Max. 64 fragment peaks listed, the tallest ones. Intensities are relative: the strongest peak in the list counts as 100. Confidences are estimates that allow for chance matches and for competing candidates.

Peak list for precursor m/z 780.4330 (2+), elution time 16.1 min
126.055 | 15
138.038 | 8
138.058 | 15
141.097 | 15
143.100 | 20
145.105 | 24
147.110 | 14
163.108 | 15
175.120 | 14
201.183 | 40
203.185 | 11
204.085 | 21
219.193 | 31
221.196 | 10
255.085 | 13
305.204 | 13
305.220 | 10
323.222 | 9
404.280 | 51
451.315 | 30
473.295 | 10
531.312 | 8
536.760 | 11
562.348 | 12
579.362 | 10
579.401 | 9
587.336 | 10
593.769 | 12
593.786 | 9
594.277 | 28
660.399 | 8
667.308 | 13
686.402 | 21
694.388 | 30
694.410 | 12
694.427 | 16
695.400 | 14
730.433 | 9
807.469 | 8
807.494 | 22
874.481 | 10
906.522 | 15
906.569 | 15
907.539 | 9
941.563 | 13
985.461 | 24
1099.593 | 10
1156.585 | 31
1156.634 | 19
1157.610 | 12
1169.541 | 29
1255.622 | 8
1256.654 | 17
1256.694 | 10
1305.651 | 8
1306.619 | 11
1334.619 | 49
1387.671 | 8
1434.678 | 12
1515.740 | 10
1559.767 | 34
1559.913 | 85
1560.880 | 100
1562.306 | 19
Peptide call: (itraq8)-VGQAVDVVGQAGR [50%]; anything else [50%]
Measured neutral mass: 1558.851 Da
Assignments: 404.28: b1; 1156.59: y12; 686.40: y7; 175.12: y1; 874.48: b6; 1099.59: y11; 587.34: y6; 660.40: b4

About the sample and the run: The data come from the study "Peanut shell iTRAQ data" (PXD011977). The biological material was derived from Arachis hypogaea. The sample: run type: fraction series; material: shell; extract: high-pH reversed-phase peptide fraction; itraq channels: mixed treatment conditions. The digestion used trypsin. Mass spectrometer used: TripleTOF 5600.